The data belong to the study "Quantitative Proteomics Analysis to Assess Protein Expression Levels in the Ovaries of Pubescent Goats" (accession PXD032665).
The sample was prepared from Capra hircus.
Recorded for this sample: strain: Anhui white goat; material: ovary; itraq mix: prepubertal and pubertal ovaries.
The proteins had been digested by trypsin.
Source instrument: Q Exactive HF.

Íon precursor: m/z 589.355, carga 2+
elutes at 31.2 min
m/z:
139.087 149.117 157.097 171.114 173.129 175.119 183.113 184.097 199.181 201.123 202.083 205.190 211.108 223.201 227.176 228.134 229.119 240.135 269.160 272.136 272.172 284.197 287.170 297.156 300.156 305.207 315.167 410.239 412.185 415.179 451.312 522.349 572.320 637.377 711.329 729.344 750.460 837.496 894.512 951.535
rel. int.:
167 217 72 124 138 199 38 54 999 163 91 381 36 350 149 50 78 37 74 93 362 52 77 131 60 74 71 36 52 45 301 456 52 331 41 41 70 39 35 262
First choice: IIGGSLDAK(itraq8)
Estimated probability: 0.99
Modifications: an iTRAQ 8-plex tag on K9 | Monoisotopic mass: 1176.7021 Da | Share of listed intensity explained: 52% | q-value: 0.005 | Precursor neutral mass: 1176.695 Da
What each peak is:
173.129: int(SL-CO)
199.181: a2
201.123: int(SL)
227.176: b2
228.134: int(IGG)
229.119: int(LD)
284.197: b3
410.239: b5-H2O
451.312: y1
522.349: y2
637.377: y3
750.460: y4
837.496: y5
894.512: y6
951.535: y7